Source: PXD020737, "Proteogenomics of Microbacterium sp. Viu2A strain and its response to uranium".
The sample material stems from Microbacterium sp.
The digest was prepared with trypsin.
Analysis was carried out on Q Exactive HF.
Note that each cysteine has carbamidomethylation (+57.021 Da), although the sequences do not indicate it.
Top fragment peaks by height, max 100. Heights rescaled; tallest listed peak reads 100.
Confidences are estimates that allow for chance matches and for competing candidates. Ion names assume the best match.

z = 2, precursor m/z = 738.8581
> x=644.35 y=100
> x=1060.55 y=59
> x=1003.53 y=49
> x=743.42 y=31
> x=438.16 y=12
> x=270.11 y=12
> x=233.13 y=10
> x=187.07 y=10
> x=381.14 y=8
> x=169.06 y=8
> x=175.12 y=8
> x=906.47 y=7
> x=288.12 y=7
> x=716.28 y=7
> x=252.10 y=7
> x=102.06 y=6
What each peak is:
- y1 +R, 175.12
- y7, 644.35
- y8 +V, 743.42
- y9 +Y, 906.47
- y10 +P, 1003.53
- y11 +G, 1060.55
- b2 +EG, 187.07
- b3 +T, 288.12
- b2-H2O, 169.06
- b3-H2O, 270.11
- b7-H2O, 716.28
- a1, 102.06
Possible identities:
1) EGTEGPYVGNGGAIR: near certain
Modifications: none
Mass error: +0.8 ppm
Bonds covered: 8 of 14
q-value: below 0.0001
Residues whose order the peaks leave open: E1-G2, G9-I14